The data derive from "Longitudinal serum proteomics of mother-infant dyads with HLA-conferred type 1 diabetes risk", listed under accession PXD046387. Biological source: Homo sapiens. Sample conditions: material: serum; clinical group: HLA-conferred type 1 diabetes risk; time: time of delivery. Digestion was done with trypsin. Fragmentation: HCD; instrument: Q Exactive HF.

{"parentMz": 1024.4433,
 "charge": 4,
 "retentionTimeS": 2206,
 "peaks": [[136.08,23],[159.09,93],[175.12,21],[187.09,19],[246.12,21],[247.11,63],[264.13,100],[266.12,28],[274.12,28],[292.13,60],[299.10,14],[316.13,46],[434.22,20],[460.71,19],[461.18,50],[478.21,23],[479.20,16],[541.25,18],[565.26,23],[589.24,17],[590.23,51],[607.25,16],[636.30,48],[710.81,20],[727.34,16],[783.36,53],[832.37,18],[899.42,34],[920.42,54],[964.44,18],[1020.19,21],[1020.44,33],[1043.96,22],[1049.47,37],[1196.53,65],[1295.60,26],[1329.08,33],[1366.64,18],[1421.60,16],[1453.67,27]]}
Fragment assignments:
175.12: y1
434.22: y3
565.26: y4
636.30: y5
783.36: y6
920.42: y7
460.71: y7²⁺
1049.47: y8
1196.53: y9
1295.60: y10
1366.64: y11
1453.67: y12
727.34: y12²⁺
899.42: y16²⁺
1043.96: y18²⁺
1329.08: y23²⁺
292.13: b2
478.21: b3
607.25: b4
274.12: b2-H2O
461.18: b3-NH3
589.24: b4-H2O
590.23: b4-NH3
1421.60: b10-NH3
710.81: b10-H2O²⁺
264.13: a2
1020.19: p-NH3⁴⁺
266.12: internal QH
316.13: internal WE
541.25: internal QFQH
136.08: imm Y
159.09: imm W
1020.44: p-NH3⁴⁺ isotope
ID: QYWEYQFQHQPSQEEC[Carbamidomethyl]EGSSLSAVFEHFAMMQR
Assignment confidence: 99%
Could also be: nothing close
Molecular formula: C180H252N48O57S3; Calculated monoisotopic mass: 4093.7458 Da; Error: -0.4 ppm; Bonds covered: 17 of 32; Protein: Vitronectin (VTN, P04004); Position in protein: 278-310; Neutral mass: 4093.744 Da